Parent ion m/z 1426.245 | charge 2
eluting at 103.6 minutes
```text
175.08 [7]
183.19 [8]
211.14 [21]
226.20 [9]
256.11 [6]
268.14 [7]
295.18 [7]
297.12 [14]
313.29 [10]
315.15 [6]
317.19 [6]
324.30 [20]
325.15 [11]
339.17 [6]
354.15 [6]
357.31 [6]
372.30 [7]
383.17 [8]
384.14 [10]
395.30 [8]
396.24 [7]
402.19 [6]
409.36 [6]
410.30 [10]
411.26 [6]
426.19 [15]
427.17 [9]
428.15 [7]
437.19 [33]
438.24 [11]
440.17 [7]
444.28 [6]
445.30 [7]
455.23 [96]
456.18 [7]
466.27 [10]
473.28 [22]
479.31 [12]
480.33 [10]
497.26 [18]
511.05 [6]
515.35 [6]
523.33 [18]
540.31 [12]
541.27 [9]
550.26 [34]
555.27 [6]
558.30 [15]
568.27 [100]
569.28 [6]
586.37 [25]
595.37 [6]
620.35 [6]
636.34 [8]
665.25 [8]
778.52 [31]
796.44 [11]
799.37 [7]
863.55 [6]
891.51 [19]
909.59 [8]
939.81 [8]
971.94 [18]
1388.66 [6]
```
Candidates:
#1 AATAGTIPLIPGISTVSELM(ox)LGM(ox)DYGLK: 90%
Molecular formula: C126H211N29O41S2 | Calculated mass: 2850.4759 Da | Matched intensity: 51% | Bonds covered: 10 of 27 | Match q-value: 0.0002 | Precursor neutral mass: 2850.475 Da
Marked peaks: b7-H2O = 568.27, b6-H2O = 455.23, b9-H2O = 778.52, b7 = 586.37, b6 = 473.28, b10-H2O = 891.51, y18++ = 971.94, a7 = 558.30, b4-H2O = 297.12, b9 = 796.44, b3-H2O = 226.20, b8-H2O = 665.25, b10 = 909.59, a6 = 445.30, b6-H2O iso1 = 456.18, b5 = 372.30, y7 = 799.37, y5 = 595.37, y12 = 1388.66, y3 = 317.19, b4 = 315.15, b7-H2O iso1 = 569.28, b5-H2O = 354.15

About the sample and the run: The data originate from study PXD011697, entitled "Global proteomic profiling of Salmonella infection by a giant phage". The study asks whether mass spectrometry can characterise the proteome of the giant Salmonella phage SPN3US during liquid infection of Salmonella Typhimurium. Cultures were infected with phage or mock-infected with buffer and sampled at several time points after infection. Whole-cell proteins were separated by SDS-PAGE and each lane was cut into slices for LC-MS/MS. Sample details: organism: Salmonella enterica serovar Typhimurium; material: cells; medium: M9CA medium with glucose. Enzyme: trypsin. Mass spectrometer: Orbitrap Fusion Lumos. Low-resolution MS/MS; allow 0.5 m/z on fragment masses.